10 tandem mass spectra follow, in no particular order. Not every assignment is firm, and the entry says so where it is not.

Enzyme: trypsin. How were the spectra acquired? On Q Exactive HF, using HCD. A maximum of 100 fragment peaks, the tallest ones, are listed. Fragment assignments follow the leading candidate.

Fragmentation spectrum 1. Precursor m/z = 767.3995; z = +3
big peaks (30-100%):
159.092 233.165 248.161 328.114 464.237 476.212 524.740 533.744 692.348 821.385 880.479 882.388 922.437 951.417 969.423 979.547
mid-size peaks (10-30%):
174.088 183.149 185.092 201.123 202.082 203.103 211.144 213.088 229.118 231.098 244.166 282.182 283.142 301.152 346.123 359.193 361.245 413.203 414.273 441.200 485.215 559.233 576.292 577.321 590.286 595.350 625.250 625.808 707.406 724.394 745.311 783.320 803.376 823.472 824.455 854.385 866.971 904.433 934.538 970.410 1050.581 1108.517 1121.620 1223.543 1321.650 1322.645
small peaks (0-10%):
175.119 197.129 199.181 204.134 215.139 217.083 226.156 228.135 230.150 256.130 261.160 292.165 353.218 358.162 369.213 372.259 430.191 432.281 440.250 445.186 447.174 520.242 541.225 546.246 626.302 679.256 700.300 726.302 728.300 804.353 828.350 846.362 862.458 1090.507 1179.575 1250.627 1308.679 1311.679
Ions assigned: 183.149 is PL-28 internal | 185.092 is SP internal | 197.129 is LT-18 internal | 201.123 is b(2) | 211.144 is PL internal | 215.139 is LT internal | 217.083 is DT internal | 228.135 is AVG internal | 229.118 is VE internal | 230.150 is y(2)-18 | 248.161 is y(2) | 282.182 is PLA internal | 353.218 is PLAA internal | 361.245 is y(3) | 369.213 is SPLA internal | 414.273 is y(4)-18 | 432.281 is y(4) | 476.212 is b(9)-18^2 | 485.215 is b(9)^2 | 524.740 is b(10)-18^2 | 533.744 is b(10)^2 | 590.286 is b(11)^2 | 595.350 is y(5) | 625.250 is b(5) | 625.808 is b(12)^2 | 724.394 is y(6) | 726.302 is b(6) | 783.320 is b(7) | 823.472 is y(7) | 862.458 is y(8)-18 | 880.479 is y(8) | 882.388 is b(8) | 951.417 is b(9)-18 | 969.423 is b(9) | 979.547 is y(9) | 1050.581 is y(10) | 1121.620 is y(11) | 1179.575 is b(11) | 1321.650 is b(13) | 1322.645 is b(13) M+1
Leading candidate: LSDH(+57.02)DTGVSPLAAVGVEYALTK
Assignment confidence: low, 40%
Competing matches: LSDHD(+57.02)TGVSPLAAVGVEYALTK [very low, 15%]; LSD(+57.02)HDTGVSPLAAVGVEYALTK [very low, 15%]
Measured neutral mass: 2299.177 Da

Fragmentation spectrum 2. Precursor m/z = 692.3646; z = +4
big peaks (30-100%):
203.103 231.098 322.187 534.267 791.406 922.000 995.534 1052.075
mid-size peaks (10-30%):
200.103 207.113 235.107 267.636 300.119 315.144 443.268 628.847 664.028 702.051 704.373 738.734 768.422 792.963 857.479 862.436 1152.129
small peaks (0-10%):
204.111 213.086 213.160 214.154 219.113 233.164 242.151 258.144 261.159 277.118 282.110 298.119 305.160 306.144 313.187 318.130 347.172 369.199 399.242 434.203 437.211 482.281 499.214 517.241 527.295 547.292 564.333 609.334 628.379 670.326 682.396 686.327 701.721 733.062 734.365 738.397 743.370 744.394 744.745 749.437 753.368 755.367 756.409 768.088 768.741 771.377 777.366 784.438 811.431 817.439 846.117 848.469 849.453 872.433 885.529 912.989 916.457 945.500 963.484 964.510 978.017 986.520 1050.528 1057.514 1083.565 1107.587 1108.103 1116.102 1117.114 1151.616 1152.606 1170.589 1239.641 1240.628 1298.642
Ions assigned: 200.103 is AQ internal | 203.103 is a(2) | 207.113 is SF-28 internal | 213.086 is b(2)-18 | 213.160 is IV internal | 214.154 is QL-28 internal | 219.113 is FA internal | 231.098 is b(2) | 233.164 is LF-28 internal | 235.107 is SF internal | 242.151 is QL internal | 258.144 is KT(+27.99) internal | 261.159 is LF internal | 277.118 is FE internal | 300.119 is b(3)-18 | 306.144 is SFA internal | 313.187 is AQL internal | 318.130 is b(3) | 347.172 is FAQ internal | 434.203 is SFAQ internal | 443.268 is y(8)^2 | 564.333 is y(10)^2 | 628.379 is y(6) | 628.847 is y(11)^2 | 664.028 is y(17)^3 | 701.721 is y(18)^3 | 702.051 is y(18)^3 M+1 | 744.394 is y(19)^3 | 749.437 is y(13)^2 | 768.088 is y(20)^3 | 768.422 is y(20)^3 M+1 | 777.366 is b(7) | 784.438 is y(14)-17^2 | 792.963 is y(14)^2 | 846.117 is y(22)^3 | 848.469 is y(15)-18^2 | 857.479 is y(15)^2 | 885.529 is y(8) | 912.989 is y(16)-18^2 | 922.000 is y(16)^2 | 986.520 is y(17)-18^2 | 995.534 is y(17)^2 | 1052.075 is y(18)^2 | 1107.587 is y(19)-17^2 | 1116.102 is y(19)^2 | 1151.616 is y(20)^2
Leading candidate: TESFAQLFEESLKT(+27.99)IETRPGSIVR
Assignment confidence: fairly high, 85%
Competing matches: none
PTMs: formylation on T14 | Elemental formula: C122H196N32O41 | Explained intensity: 53% | Measured neutral mass: 2765.429 Da

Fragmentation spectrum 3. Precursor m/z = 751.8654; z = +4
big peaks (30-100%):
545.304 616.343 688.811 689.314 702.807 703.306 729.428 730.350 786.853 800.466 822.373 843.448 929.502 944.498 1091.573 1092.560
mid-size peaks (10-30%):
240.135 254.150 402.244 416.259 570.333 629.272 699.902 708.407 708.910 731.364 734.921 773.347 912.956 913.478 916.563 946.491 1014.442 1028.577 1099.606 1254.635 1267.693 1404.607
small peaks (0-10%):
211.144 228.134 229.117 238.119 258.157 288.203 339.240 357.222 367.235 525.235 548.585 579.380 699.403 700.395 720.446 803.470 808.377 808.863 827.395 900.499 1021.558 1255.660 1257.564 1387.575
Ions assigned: 229.117 is b(2) | 288.203 is y(2) | 416.259 is y(3) | 545.304 is y(4) | 616.343 is y(5) | 729.428 is y(6) | 800.466 is y(7) | 929.502 is y(8) | 1028.577 is y(9)
Leading candidate: DIPLYDADVQ(+0.98)QEEGFPASVEAIAEQIR
Assignment confidence: low, 40%
Competing matches: DIPLYDADVQQ(+0.98)EEGFPASVEAIAEQIR [very low, 35%]; DIPLYDADVQQEEGFPASVEAIAEQIR picked at isotope +1 [very low, 10%]
Measured neutral mass: 3003.432 Da

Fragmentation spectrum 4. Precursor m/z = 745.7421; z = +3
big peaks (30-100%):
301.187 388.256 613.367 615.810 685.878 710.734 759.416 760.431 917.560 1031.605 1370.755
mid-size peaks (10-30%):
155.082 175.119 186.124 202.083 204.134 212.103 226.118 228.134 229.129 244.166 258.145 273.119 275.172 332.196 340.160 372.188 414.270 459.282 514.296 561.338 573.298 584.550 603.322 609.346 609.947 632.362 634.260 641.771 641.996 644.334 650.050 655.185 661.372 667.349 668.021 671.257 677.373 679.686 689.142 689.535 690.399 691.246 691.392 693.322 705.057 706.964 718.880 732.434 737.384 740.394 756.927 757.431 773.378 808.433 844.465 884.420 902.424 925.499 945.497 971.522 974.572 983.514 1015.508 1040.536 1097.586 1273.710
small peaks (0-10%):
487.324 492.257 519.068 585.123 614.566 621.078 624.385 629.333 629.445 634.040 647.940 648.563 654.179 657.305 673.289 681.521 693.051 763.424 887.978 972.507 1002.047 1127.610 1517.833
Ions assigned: none made
Leading candidate: unknown
Measured neutral mass: 2234.204 Da

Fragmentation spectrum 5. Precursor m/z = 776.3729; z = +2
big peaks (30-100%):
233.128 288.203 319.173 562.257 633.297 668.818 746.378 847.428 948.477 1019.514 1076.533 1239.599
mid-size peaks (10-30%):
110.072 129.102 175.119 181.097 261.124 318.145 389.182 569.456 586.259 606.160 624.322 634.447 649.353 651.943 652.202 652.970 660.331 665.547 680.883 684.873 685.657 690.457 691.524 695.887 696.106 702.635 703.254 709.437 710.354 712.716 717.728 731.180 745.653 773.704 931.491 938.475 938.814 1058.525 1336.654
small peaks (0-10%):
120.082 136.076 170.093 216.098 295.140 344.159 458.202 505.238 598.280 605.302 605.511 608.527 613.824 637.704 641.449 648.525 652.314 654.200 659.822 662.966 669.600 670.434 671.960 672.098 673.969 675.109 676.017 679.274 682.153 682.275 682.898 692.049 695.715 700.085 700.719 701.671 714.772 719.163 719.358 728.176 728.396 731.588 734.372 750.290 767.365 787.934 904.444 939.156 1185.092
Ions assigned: none made
Leading candidate: none found
Measured neutral mass: 1550.731 Da

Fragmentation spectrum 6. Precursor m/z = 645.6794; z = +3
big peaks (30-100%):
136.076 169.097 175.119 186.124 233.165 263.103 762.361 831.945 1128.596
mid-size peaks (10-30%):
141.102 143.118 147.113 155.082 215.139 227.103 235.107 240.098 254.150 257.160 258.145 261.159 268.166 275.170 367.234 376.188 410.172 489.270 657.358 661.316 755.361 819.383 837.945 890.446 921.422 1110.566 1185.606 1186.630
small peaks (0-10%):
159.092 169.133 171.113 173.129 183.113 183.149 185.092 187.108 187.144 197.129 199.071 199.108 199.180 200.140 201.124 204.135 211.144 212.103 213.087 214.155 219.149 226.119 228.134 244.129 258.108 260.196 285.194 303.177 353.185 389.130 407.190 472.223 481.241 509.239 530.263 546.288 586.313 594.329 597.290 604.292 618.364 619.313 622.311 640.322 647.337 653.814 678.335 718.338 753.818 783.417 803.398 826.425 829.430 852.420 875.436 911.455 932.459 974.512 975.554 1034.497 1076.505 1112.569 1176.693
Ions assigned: 147.113 is y(1) | 233.165 is a(2) | 254.150 is PGV internal | 257.160 is y(2)-18 | 258.145 is y(2)-17 | 261.159 is b(2) | 275.170 is y(2) | 367.234 is PGVI internal | 376.188 is b(3) | 389.130 is TGDD internal | 410.172 is FDF internal | 489.270 is y(4) | 509.239 is FDFV internal | 604.292 is y(5) | 657.358 is y(12)^2 | 661.316 is y(6) | 762.361 is y(7) | 829.430 is y(15)-17^2 | 837.945 is y(15)^2 | 875.436 is y(8) | 911.455 is y(16)^2 | 974.512 is y(9) | 1110.566 is y(11)-18 | 1128.596 is y(11)
Leading candidate: IFDFVK(+57.02)PGVITGDDVQK
Assignment confidence: medium, 70%
Competing matches: none
Measured neutral mass: 1934.016 Da

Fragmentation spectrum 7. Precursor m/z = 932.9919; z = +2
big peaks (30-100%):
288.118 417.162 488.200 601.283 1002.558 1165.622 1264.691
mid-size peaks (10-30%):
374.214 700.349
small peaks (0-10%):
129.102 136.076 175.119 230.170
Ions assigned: 136.076 is imm(Y) | 175.119 is y(1) | 288.118 is b(3) | 374.214 is y(3) | 417.162 is b(4) | 488.200 is b(5) | 601.283 is b(6) | 700.349 is b(7) | 1002.558 is y(9) | 1165.622 is y(10) | 1264.691 is y(11)
Leading candidate: (+27.99)-STAEAIVYTALETLAQR
Assignment confidence: fairly high, 85%
Competing matches: none
PTMs: formylation on the N-terminus | Elemental formula: C81H133N21O29 | Explained intensity: 96% | Measured neutral mass: 1863.969 Da

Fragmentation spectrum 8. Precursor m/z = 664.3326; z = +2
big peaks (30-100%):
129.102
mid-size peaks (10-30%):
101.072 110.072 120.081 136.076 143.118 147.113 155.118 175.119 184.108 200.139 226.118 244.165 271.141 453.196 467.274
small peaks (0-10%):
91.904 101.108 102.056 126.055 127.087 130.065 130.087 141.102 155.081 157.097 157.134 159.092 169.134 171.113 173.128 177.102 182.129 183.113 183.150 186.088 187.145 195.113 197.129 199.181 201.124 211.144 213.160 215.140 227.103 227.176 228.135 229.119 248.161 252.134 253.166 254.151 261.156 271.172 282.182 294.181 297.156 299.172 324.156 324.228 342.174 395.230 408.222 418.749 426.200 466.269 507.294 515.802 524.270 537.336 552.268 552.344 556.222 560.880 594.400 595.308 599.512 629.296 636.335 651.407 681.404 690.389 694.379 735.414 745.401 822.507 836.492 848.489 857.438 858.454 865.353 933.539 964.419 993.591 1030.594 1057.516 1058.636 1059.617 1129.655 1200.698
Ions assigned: 101.108 is imm(K) | 102.056 is imm(E) | 120.081 is imm(F) | 129.102 is a(1) | 130.087 is y(1)-17 | 136.076 is imm(Y) | 147.113 is y(1) | 157.097 is b(1) | 248.161 is y(2) | 271.141 is b(2) | 342.174 is b(3) | 395.230 is y(3) | 466.269 is y(4) | 595.308 is y(5) | 694.379 is y(6) | 857.438 is y(7) | 1057.516 is y(9)
Leading candidate: (+57.02)-VNAEYVEAFTK
Assignment confidence: medium, 75%
Competing matches: none
Measured neutral mass: 1326.651 Da

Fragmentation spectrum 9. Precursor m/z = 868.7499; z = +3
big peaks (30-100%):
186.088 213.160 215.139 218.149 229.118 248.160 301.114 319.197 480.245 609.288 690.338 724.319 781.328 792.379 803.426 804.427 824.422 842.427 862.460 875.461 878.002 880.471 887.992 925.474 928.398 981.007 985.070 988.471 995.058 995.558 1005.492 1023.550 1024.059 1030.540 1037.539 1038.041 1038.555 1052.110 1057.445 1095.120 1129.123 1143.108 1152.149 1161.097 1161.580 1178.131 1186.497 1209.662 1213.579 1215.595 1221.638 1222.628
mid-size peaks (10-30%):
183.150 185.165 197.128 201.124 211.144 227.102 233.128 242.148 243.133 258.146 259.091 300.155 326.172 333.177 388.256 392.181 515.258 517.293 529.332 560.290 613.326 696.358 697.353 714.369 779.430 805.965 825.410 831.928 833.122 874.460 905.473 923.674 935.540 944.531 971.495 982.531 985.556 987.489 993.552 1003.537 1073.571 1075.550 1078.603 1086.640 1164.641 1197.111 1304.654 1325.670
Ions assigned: 201.124 is y(2)-17 | 218.149 is y(2) | 242.148 is b(2) | 300.155 is LDA internal | 333.177 is y(3) | 392.181 is YLD internal | 480.245 is y(4) | 609.288 is y(5) | 696.358 is b(6)-18 | 697.353 is b(6)-17 | 714.369 is b(6) | 724.319 is y(6) | 781.328 is y(7) | 824.422 is b(7)-18 | 825.410 is b(7)-17 | 842.427 is b(7) | 928.398 is y(8) | 987.489 is b(8)-18 | 988.471 is b(8)-17 | 1005.492 is b(8) | 1057.445 is y(9) | 1186.497 is y(10) | 1215.595 is b(10)-18 | 1304.654 is b(11)
Leading candidate: QILTEEQYLDALEEFGDEFDAK picked at isotope +1
Assignment confidence: fairly high, 90%
Competing matches: none
PTMs: none | Elemental formula: C116H171N25O43 | Explained intensity: 27% | Measured neutral mass: 2603.228 Da (M+1 peak)

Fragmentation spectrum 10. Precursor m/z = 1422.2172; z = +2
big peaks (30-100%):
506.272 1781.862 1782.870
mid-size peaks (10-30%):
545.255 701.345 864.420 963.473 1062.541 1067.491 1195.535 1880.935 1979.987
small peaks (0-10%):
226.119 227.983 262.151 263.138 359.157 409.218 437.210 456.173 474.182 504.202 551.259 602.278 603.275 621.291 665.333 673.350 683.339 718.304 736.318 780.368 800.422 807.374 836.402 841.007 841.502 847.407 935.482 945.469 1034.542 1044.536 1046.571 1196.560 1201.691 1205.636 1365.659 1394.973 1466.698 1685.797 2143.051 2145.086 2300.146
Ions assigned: 226.119 is GAP internal | 263.138 is VY internal | 359.157 is SN(+0.98)GV internal | 409.218 is y(3) | 506.272 is y(4) | 545.255 is b(5) | 602.278 is b(6) | 621.291 is y(5) | 673.350 is a(7) | 683.339 is b(7)-18 | 701.345 is b(7) | 807.374 is y(6) | 864.420 is b(8) | 935.482 is a(9) | 945.469 is b(9)-18 | 963.473 is b(9) | 1034.542 is a(10) | 1044.536 is b(10)-18 | 1062.541 is b(10) | 1067.491 is y(8) | 1195.535 is y(10) | 1365.659 is y(12) | 1466.698 is y(13) | 1781.862 is y(16) | 1782.870 is y(16) M+1 | 1880.935 is y(17) | 1979.987 is y(18) | 2143.051 is y(19)
Leading candidate: VKDSN(+0.98)GVYVVPAFTGLGAPYWDPYAR
Assignment confidence: fairly high, 85%
Competing matches: none
PTMs: deamidation on N5 | Elemental formula: C134H191N31O38 | Explained intensity: 84% | Measured neutral mass: 2842.420 Da